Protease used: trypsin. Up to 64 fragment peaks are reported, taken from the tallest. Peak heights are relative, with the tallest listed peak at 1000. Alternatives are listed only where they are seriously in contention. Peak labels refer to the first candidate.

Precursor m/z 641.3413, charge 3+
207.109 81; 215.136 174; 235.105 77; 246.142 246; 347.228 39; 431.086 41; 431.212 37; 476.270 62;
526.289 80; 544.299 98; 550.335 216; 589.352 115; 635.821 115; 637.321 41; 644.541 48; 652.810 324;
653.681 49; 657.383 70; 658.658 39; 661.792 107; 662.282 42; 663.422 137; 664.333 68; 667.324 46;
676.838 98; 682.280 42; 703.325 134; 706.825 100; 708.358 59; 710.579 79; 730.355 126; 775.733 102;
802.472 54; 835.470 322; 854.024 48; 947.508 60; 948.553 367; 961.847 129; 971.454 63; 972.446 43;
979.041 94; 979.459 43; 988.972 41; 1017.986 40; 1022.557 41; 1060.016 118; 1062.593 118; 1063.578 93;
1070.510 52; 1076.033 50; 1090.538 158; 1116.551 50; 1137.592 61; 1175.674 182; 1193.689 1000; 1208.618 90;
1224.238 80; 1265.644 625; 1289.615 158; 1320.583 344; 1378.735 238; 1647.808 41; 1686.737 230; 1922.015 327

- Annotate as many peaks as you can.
  347.228 (y3); 476.270 (y4); 589.352 (y5); 802.472 (y7); 1022.557 (y9); 1137.592 (y10); 1208.618 (y11); 1265.644 (y12); 1378.735 (y13); 431.212 (b4); 544.299 (b5); 657.383 (b6); 947.508 (y8-H2O); 526.289 (b5-H2O); 215.136 (a2); 1922.015 (p)

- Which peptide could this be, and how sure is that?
  * LESTIIGADGYNVIESLK | almost certain

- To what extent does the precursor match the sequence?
  From the calculated m/z, 641.3421, an error of -1.2 ppm follows.

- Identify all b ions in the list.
  b4, b5 and b6.